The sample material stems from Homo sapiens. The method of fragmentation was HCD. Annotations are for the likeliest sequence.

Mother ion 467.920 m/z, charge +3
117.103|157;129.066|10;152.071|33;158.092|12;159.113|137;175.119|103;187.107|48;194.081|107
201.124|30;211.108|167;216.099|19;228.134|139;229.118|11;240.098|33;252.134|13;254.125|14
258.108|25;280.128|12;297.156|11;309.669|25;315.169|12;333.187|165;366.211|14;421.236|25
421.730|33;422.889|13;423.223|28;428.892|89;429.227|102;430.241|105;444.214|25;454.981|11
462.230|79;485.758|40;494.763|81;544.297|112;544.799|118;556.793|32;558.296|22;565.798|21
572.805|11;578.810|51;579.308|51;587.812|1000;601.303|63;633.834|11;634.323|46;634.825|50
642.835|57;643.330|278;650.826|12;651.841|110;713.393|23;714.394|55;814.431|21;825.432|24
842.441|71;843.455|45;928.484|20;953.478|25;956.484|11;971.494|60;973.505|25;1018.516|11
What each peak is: 211.108 is b(2)-NH3; 216.099 is y(3)-H2O; 228.134 is b(2); 297.156 is b(3)-H2O; 309.669 is y(6)^2; 315.169 is b(3); 366.211 is y(7)^2; 421.236 is y(8)-H2O^2; 421.730 is y(8)-NH3^2; 430.241 is y(8)^2; 444.214 is y(5)-H2O; 462.230 is y(5); 485.758 is y(9)-H2O^2; 494.763 is y(9)^2; 544.297 is y(10)^2; 544.799 is y(10)^2 M+1; 578.810 is y(11)-H2O^2; 579.308 is y(11)-NH3^2; 587.812 is y(11)^2; 601.303 is y(6)-NH3; 642.835 is y(12)-H2O^2; 643.330 is y(12)-NH3^2; 651.841 is y(12)^2; 713.393 is y(7)-H2O; 714.394 is y(7)-NH3; 842.441 is y(8)-NH3; 971.494 is y(9)-NH3
Putative peptide: VQSVEQIREVASG
Match confidence: 90%
Mods: none; Chemical formula: C58H100N18O22; Calculated monoisotopic mass: 1400.7260 Da; Intensity explained: 65%; Cleavages seen: 8 of 12; Observed mass: 1400.738 Da; Order not fixed by the main ion series: E9-G13